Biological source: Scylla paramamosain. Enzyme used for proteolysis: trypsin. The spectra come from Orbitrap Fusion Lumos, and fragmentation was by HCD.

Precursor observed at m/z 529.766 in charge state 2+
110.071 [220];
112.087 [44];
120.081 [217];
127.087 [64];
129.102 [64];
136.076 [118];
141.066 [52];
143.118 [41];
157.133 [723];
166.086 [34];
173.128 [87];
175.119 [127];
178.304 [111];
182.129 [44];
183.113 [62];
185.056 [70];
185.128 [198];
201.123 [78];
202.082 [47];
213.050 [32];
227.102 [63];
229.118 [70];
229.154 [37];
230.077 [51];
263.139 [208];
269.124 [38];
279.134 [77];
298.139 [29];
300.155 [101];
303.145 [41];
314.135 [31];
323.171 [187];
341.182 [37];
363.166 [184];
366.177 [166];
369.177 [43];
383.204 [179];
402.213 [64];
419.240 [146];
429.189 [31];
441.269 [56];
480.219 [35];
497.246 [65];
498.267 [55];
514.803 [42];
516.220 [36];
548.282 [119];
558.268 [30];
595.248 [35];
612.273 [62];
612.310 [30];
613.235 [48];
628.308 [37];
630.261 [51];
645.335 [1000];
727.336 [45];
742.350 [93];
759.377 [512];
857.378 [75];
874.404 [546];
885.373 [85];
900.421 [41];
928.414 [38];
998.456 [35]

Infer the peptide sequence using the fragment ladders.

With m/z 529.766 and charge 2+, the precursor has a neutral mass of 1057.517 Da.

From the C-terminus, the y series, with water plus one proton (19.018) as its origin:
y1 166.086: +147.068 = F
y2 263.139: +97.053 = P
y3 419.240: +156.101 = R
y4 548.282: +129.042 = E
y5 645.335: +97.053 = P
y6 759.377: +114.042 = N
y7 874.404: +115.027 = D
How far from the last y ion to MH+? 184.12 = a gap that could be A + L/I

Start at 1.007 (a proton) and follow the b series from the N-terminus:
b2 185.128: +184.121 = a gap that could be A + L/I
b3 300.155: +115.027 = D

From these steps alone: {184.121}DNPERPF.

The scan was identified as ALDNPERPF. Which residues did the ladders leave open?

184.121 Da is AL, whose residues add up to 184.121.
Its calculated mass is 1057.519 Da, and the precursor gives 1057.517.

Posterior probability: 0.99
Labelled peaks:
- Imm-R-NH3, 112.087
- Imm-F, 120.081
- a2, 157.133
- y1, 166.086
- b2, 185.128
- int LD-CO, 201.123
- int DN-CO, 202.082
- int PE, 227.102
- int LD, 229.118
- int DN, 230.077
- y2, 263.139
- b3, 300.155
- y5 2+, 323.171
- int PER, 383.204
- y3-NH3, 402.213
- y3, 419.240
- y7-NH3 2+, 429.189
- int NPER, 497.246
- y4, 548.282
- y5-NH3, 628.308
- y5, 645.335
- y6-NH3, 742.350
- y6, 759.377
- y7-NH3, 857.378
- y7, 874.404